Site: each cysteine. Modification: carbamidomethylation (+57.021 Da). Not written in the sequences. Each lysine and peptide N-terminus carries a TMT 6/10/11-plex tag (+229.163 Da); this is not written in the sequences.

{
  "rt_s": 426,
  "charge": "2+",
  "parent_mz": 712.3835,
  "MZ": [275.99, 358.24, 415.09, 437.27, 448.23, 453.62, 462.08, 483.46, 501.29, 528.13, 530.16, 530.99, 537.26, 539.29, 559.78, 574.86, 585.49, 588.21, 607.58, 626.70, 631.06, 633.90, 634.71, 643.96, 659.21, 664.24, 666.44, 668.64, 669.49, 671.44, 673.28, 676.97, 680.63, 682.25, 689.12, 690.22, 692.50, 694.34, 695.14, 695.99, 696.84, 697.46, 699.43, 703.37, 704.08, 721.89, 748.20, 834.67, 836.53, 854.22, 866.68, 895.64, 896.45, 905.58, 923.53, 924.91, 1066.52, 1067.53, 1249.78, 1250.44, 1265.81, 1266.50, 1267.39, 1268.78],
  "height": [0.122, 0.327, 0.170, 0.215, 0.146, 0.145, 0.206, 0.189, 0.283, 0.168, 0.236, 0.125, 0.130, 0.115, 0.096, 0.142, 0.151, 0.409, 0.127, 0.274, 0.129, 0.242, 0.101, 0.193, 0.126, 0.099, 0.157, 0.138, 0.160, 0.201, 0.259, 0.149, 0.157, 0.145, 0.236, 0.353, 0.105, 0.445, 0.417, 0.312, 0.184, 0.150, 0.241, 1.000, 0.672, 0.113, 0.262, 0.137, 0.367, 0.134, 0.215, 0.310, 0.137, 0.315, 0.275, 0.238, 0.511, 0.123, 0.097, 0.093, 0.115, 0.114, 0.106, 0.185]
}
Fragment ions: y(5) 501.29, y(6) 588.21, y(9) 896.45, y(11) 1066.52, b(1) 358.24, b(4) 585.49, b(5) 699.43, b(6) 836.53, b(7) 923.53, b(11) 1249.78, b(7)-H2O 905.58, a(5) 671.44, parent-H2O(2+) 703.37, y(11) isotope 1067.53
Putative peptide: QGLGNHSPGATR [almost certain, 99%]
PTMs: only the fixed ones
Molecular formula: C56[13C]4H99N20[15N]O19
Theoretical neutral mass: 1422.7531 Da
Bonds covered: 7 of 11
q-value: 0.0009

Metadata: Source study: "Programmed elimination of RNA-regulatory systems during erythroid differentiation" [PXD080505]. Species in the dataset: Homo sapiens and Mus musculus. Cleaved with trypsin. Ion dissociation was performed by CID. Fragment tolerance: 0.5 m/z.